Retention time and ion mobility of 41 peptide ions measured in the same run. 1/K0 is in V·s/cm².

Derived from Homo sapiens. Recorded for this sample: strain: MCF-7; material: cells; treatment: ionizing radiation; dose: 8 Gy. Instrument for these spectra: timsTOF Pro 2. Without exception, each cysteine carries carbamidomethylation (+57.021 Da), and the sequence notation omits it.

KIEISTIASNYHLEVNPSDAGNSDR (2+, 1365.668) RT 43.9 min; 1/K0 = 1.352
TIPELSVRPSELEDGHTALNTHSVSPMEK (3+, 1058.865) RT 42.6 min; 1/K0 = 1.130
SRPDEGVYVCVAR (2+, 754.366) RT 16.0 min; 1/K0 = 1.009
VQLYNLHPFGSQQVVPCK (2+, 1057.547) RT 45.3 min; 1/K0 = 1.245
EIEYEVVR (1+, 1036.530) RT 21.1 min; 1/K0 = 1.177
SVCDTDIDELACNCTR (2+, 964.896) RT 32.5 min; 1/K0 = 1.120
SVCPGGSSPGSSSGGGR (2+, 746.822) RT 4.2 min; 1/K0 = 0.971
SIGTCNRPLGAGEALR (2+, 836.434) RT 16.9 min; 1/K0 = 1.091
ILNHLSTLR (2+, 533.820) RT 14.7 min; 1/K0 = 0.899
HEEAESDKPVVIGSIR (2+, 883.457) RT 14.5 min; 1/K0 = 1.100
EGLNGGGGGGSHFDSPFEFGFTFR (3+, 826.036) RT 70.9 min; 1/K0 = 0.947
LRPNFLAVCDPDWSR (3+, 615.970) RT 48.4 min; 1/K0 = 0.836
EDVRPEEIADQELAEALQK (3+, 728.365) RT 57.8 min; 1/K0 = 0.893
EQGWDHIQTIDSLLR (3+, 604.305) RT 58.6 min; 1/K0 = 0.835
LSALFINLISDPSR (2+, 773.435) RT 76.7 min; 1/K0 = 1.049
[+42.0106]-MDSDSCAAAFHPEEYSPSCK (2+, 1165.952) RT 39.4 min; 1/K0 = 1.246
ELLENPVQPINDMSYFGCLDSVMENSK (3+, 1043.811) RT 81.8 min; 1/K0 = 1.120
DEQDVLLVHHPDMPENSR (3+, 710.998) RT 28.5 min; 1/K0 = 0.881
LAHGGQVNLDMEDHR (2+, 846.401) RT 10.6 min; 1/K0 = 1.132
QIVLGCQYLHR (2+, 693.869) RT 26.4 min; 1/K0 = 1.025
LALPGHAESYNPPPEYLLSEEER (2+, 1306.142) RT 51.5 min; 1/K0 = 1.348
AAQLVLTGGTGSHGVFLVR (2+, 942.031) RT 46.2 min; 1/K0 = 1.278
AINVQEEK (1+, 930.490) RT 5.6 min; 1/K0 = 1.109
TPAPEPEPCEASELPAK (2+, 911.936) RT 24.0 min; 1/K0 = 1.113
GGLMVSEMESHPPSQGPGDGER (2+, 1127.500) RT 25.3 min; 1/K0 = 1.263
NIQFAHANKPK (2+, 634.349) RT 4.2 min; 1/K0 = 0.981
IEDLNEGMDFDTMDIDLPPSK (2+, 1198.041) RT 71.3 min; 1/K0 = 1.271
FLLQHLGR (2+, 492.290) RT 24.4 min; 1/K0 = 0.870
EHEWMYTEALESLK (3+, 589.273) RT 53.9 min; 1/K0 = 0.849
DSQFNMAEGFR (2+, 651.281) RT 36.5 min; 1/K0 = 0.941
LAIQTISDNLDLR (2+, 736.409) RT 55.5 min; 1/K0 = 1.040
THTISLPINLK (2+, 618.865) RT 37.9 min; 1/K0 = 0.967
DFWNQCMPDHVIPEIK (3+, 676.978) RT 63.5 min; 1/K0 = 0.881
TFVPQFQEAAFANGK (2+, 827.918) RT 49.7 min; 1/K0 = 1.082
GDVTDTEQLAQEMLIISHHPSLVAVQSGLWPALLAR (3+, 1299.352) RT 85.0 min; 1/K0 = 1.256
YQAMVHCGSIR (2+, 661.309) RT 8.8 min; 1/K0 = 0.976
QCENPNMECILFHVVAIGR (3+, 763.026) RT 73.9 min; 1/K0 = 1.002
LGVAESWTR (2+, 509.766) RT 23.7 min; 1/K0 = 0.859
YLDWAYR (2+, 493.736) RT 34.1 min; 1/K0 = 0.820
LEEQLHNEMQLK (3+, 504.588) RT 19.8 min; 1/K0 = 0.801
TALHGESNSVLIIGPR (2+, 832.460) RT 30.0 min; 1/K0 = 1.094